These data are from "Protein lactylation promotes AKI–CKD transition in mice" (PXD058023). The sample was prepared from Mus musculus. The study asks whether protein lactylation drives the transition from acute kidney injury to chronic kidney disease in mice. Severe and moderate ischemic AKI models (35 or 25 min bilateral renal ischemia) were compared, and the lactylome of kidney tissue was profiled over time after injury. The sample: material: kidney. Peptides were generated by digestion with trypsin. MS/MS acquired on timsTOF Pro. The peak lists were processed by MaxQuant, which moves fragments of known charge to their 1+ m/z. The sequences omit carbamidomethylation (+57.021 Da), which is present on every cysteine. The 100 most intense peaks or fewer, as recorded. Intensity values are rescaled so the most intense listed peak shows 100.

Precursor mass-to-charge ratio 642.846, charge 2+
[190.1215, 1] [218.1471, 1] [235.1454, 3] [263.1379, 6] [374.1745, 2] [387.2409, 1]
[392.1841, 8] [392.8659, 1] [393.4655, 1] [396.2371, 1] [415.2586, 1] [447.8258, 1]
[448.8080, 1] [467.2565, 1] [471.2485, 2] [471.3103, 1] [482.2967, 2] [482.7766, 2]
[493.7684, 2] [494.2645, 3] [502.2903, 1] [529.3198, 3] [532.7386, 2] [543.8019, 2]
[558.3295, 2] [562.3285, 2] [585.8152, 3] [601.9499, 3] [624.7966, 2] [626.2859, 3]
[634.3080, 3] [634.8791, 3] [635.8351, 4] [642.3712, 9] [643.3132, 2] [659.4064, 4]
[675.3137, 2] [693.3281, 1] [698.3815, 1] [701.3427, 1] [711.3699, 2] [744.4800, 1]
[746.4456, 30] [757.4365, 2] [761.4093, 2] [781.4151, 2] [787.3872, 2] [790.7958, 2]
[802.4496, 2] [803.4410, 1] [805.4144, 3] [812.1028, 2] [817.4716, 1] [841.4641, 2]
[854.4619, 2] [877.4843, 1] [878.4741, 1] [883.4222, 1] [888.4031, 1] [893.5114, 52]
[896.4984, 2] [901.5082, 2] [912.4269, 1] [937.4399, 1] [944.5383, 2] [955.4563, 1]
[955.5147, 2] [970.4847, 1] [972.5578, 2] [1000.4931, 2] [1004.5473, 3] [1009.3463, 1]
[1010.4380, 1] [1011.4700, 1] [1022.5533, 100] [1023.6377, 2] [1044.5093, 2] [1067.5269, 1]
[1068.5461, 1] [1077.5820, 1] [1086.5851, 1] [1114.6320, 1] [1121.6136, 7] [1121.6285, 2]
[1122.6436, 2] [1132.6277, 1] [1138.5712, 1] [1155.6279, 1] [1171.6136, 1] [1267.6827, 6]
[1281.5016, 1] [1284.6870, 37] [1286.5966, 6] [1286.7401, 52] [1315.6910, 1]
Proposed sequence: YVEFSNK(hib)IAK, probability 80%; or YVEFSNKIAK(hib), probability 10%
Positional isomers that this scan does not fully resolve.
From protein: Angiotensin-converting enzyme (Ace, P09470)
Species: Mus musculus
Neutral mass: 1283.677 Da
Fragment annotation under the best match:
1022.5533  y8
893.5114  y7
1284.6870  p
746.4456  y6
392.1841  b3
1121.6136  y9
263.1379  b2
659.4064  y5
235.1454  a2
1004.5473  y8-H2O
626.2859  b5
374.1745  b3-H2O
1067.5269  b8
218.1471  y2
1138.5712  b9
937.4399  b7-NH3